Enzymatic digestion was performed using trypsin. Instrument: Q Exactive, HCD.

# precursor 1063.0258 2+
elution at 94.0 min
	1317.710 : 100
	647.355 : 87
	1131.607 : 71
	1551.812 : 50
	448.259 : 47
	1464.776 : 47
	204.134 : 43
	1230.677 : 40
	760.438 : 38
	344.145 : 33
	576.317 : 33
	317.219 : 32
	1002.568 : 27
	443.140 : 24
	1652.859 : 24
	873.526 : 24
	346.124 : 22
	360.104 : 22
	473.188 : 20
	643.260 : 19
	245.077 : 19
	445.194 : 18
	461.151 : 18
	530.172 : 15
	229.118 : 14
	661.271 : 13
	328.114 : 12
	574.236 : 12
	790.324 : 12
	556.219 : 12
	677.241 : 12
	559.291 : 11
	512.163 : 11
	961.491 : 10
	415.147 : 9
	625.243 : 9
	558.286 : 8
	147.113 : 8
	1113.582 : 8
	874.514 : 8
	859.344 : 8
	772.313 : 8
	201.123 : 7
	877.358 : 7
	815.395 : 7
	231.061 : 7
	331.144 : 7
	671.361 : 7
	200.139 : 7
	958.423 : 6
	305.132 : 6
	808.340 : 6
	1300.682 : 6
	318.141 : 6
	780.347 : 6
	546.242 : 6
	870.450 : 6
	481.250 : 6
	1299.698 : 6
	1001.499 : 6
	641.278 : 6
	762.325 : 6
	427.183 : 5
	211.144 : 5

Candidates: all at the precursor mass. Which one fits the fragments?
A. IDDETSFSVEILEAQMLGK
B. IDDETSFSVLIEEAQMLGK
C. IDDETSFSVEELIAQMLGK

C, namely IDDETSFSVEELIAQMLGK. Compare the matched b and y ions: 19 for A, 18 for B and 21 for C.

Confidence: 0.99
Interpreted peaks:
* 1317.710 = y12
* 647.355 = y6
* 1131.607 = y10
* 1551.812 = y14
* 448.259 = y4
* 1464.776 = y13
* 204.134 = y2
* 1230.677 = y11
* 760.438 = y7
* 344.145 = b3
* 576.317 = y5
* 317.219 = y3
* 1002.568 = y9
* 1652.859 = y15
* 873.526 = y8
* 346.124 = int. DET
* 360.104 = int. DDE
* 473.188 = b4
* 643.260 = b6-H2O
* 245.077 = int. DE
* 445.194 = a4
* 461.151 = int. DDET
* 229.118 = b2
* 661.271 = b6
* 328.114 = int. DET-H2O
* 574.236 = b5
* 790.324 = b7-H2O
* 559.291 = y5-NH3
* 147.113 = y1
* 201.123 = a2
* 877.358 = b8-H2O
* 231.061 = int. DD
* 331.144 = int. AQM
* 808.340 = b7
* 1300.682 = y12-NH3
* 780.347 = a7
* 546.242 = a5
* 1299.698 = y12-H2O